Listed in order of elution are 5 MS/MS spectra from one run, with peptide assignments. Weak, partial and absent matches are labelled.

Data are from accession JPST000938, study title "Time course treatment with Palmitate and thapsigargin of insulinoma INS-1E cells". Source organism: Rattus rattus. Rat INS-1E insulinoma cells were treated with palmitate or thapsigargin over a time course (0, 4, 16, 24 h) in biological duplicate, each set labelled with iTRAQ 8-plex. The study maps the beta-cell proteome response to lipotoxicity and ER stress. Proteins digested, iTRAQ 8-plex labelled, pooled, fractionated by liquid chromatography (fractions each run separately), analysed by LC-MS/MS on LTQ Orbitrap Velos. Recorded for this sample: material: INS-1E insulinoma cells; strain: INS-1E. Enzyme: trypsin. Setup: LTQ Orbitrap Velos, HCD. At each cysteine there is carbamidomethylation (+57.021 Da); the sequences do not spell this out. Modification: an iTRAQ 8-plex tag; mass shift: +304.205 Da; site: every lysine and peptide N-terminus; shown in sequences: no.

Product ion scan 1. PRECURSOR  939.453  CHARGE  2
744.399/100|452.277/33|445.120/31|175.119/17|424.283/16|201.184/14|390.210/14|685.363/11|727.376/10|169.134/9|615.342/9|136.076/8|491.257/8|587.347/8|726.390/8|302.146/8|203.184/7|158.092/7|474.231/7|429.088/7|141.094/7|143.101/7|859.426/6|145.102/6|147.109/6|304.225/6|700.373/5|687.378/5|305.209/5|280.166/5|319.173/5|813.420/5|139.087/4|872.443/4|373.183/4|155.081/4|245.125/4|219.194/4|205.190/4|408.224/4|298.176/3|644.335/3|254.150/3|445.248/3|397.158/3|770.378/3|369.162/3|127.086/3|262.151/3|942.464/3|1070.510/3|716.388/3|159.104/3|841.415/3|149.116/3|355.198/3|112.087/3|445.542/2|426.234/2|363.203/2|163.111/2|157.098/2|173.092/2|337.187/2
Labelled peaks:
175.12: y1
262.15: y2
319.17: y3
390.21: y4
491.26: y5
687.38: y7
859.43: y9
452.28: b1
615.34: b2
872.44: b4
158.09: y1-17
245.13: y2-17
302.15: y3-17
373.18: y4-17
474.23: y5-17
727.38: y8-17
841.42: y9-18
942.46: y10-64
1070.51: y11-64
424.28: a1
587.35: a2
716.39: a3
127.09: internal GP-28
155.08: internal GP
173.09: internal TA
254.15: internal GPV
280.17: internal PVT-18
298.18: internal PVT
355.20: internal GPVT
426.23: internal PVTAG
112.09: immonium R-17
136.08: immonium Y
305.21: whole tag
Interpretation: FYEQM[+15.9949]N[+0.9840]GPVTAGSR [good]
Monoisotopic mass: 1876.8932 Da | Intensity explained: 44% | Backbone bonds with an ion: 10 of 13

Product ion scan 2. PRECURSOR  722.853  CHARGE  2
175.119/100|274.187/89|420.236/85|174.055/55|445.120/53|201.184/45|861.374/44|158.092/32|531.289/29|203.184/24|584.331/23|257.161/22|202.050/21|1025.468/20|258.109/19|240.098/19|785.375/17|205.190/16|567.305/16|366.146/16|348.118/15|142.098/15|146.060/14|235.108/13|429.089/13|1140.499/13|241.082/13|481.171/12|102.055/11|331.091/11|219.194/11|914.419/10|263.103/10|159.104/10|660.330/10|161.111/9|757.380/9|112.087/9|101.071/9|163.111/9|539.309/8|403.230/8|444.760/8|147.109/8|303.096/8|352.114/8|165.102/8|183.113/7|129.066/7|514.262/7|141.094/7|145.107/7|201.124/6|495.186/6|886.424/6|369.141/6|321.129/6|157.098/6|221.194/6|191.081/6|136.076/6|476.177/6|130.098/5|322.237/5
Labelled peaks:
175.12: y1
274.19: y2
403.23: y3
531.29: y4
660.33: y5
1025.47: y7
420.24: b1
567.31: b2
785.38: b3
914.42: b4
158.09: y1-17
257.16: y2-17
514.26: y4-17
861.37: y6-17
539.31: a2
757.38: a3
886.42: a4
240.10: internal EQ-18
258.11: internal EQ
348.12: internal W[+31.9898]E
366.15: internal FW[+31.9898]
476.18: internal W[+31.9898]EQ
495.19: internal FW[+31.9898]E
101.07: immonium Q
102.06: immonium E
112.09: immonium R-17
Interpretation: DFW[+31.9898]EQEVR [good]
Monoisotopic mass: 1443.6937 Da | Intensity explained: 55% | Backbone bonds with an ion: 7 of 7

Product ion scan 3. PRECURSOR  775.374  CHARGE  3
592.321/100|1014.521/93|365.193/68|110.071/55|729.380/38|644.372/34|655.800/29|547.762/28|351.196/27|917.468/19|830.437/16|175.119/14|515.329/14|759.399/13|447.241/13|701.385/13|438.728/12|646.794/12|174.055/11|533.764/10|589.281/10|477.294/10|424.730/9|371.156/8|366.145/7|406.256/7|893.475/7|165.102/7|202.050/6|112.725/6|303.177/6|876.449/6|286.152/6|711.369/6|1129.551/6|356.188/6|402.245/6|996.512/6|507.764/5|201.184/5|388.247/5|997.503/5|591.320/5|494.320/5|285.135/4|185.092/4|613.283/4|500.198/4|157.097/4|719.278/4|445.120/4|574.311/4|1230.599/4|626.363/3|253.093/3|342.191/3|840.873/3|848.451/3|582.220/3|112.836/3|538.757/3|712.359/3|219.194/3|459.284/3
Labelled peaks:
175.12: y1
303.18: y2
402.25: y3
515.33: y4
644.37: y5
759.40: y6
830.44: y7
917.47: y8
1014.52: y9
507.76: y9^2+
1129.55: y10
1230.60: y11
406.26: b1
477.29: b2
592.32: b3
729.38: b4
365.19: b4^2+
547.76: b6^2+
655.80: b8^2+
840.87: b12^2+
286.15: y2-17
626.36: y5-18
996.51: y9-18
997.50: y9-17
459.28: b2-18
574.31: b3-18
711.37: b4-18
356.19: b4-18^2+
538.76: b6-18^2+
589.28: b7-18^2+
646.79: b8-18^2+
701.39: a4
157.10: internal PS-28
185.09: internal PS
253.09: internal DH
366.15: internal YW[+15.9949]
371.16: internal DPSA
500.20: internal PSADE
582.22: internal YW[+15.9949]TD
613.28: internal PSADEL
110.07: immonium H
Interpretation: TADHYW[+15.9949]TDPSADELVQR [fair]

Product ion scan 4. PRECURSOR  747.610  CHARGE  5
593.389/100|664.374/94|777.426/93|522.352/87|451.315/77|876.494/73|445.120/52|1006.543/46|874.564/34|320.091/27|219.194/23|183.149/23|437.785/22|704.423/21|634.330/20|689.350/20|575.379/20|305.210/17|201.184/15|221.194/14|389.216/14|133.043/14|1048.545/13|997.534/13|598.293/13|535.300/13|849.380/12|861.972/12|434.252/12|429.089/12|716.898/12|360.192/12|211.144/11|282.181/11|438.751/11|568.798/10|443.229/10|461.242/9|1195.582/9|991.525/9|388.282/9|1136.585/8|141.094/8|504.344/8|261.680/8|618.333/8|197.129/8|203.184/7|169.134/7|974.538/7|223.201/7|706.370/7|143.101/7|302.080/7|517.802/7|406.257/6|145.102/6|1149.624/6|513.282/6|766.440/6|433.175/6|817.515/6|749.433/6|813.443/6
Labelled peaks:
451.32: y1
522.35: y2
261.68: y2^2+
593.39: y3
874.56: y6
437.79: y6^2+
517.80: y7^2+
1149.62: y8
813.44: y12^2+
861.97: y13^2+
766.44: y16^3+
406.26: b1
535.30: b2
777.43: b4
876.49: b5
991.53: b6
1048.55: b7
1195.58: b8
1006.54: b13^2+
504.34: y2-18
575.38: y3-18
997.53: b13-18^2+
749.43: a4
169.13: internal PV-28
183.15: internal PL-28
197.13: internal PV
211.14: internal PL
282.18: internal PLA
320.09: internal N[+0.9840]GM[+15.9949]
360.19: internal PVY
433.18: internal N[+0.9840]GM[+15.9949]I
461.24: internal PVYT
689.35: internal PVYTLD
704.42: internal EAAK
133.04: immonium C(cam)
305.21: whole tag
Interpretation: TEEIVN[+0.9840]GM[+15.9949]IEAAKPVYTLDCPLAAAK [firm]
Monoisotopic mass: 3733.0086 Da | Intensity explained: 67% | Backbone bonds with an ion: 16 of 25 | Source protein: Alanine--tRNA ligase, cytoplasmic (Aars1, P50475) | Position in protein: 652-677

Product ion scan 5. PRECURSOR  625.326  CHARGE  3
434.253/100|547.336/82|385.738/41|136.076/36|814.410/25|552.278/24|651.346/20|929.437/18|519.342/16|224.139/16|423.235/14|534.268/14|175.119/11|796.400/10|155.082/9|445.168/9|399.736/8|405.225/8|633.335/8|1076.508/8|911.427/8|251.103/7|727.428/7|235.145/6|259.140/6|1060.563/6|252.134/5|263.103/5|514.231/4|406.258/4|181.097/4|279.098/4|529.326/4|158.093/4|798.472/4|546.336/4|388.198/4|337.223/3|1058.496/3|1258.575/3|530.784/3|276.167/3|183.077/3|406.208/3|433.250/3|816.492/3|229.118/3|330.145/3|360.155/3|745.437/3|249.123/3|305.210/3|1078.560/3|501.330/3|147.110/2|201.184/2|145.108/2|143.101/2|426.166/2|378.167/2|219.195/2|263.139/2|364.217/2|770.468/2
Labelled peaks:
175.12: y1
276.17: y2
423.24: y3
552.28: y4
651.35: y5
814.41: y6
929.44: y7
1076.51: y8
434.25: b1
547.34: b2
727.43: b4
798.47: b5
1060.56: b7
158.09: y1-17
259.14: y2-17
405.23: y3-18
406.21: y3-17
534.27: y4-18
633.34: y5-18
796.40: y6-18
911.43: y7-18
1058.50: y8-18
529.33: b2-18
406.26: a1
519.34: a2
770.47: a5
155.08: internal T[-18.0106]A
181.10: internal PT[-18.0106]
229.12: internal VE
235.15: internal YV-28
249.12: internal FT
251.10: internal DY-28
252.13: internal PT[-18.0106]A
263.10: internal FD
263.14: internal YV
279.10: internal DY
378.17: internal DYV
426.17: internal FDY
514.23: internal PT[-18.0106]AFD
136.08: immonium Y
305.21: whole tag
Interpretation: ELPT[-18.0106]AFDYVEFTR [fair]; alternatively ELPTAFD[-18.0106]YVEFTR [speculative]